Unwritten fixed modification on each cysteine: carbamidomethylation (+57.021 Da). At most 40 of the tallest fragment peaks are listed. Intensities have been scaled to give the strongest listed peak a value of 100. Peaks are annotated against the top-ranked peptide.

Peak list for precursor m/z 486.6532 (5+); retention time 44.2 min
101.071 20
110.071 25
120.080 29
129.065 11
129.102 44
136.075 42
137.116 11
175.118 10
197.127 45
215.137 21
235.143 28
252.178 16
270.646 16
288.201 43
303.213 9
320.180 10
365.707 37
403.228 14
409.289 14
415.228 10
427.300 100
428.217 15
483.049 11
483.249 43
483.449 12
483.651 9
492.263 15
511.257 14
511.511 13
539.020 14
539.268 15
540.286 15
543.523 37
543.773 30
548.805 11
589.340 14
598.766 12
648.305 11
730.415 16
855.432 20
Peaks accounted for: 175.118 (y1 +R); 288.201 (y2 +L); 403.228 (y3 +D); 540.286 (y4 +H); 270.646 (y4++); 320.180 (y5++ +V); 855.432 (y7 +SE); 428.217 (y7++); 492.263 (y8++ +K); 548.805 (y9++ +L); 415.228 (y10+++ +F); 101.071 (a1); 483.049 (p-H2O^5); 483.249 (p-NH3^5); 110.071 (imm H); 120.080 (imm F); 483.449 (p-NH3^5 M+1); 483.651 (p-NH3^5 M+2)
Suggested sequence: QLQETQTKNDFLKSEVHDLR - high
Formula: C104H169N31O36; Mass error: -2.1 ppm; Protein's organism: Homo sapiens

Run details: In terms of species, the sample is from Homo sapiens. Recorded for this sample: extract: whole proteome; method: triplex SILAC (light/medium/heavy), basic reversed-phase fractionation, Q Exactive; silac mix: light lenalidomide 1 uM, medium lenalidomide 10 uM, heavy DMSO; fraction: 23. The protease here was trypsin. Fragmentation by HCD.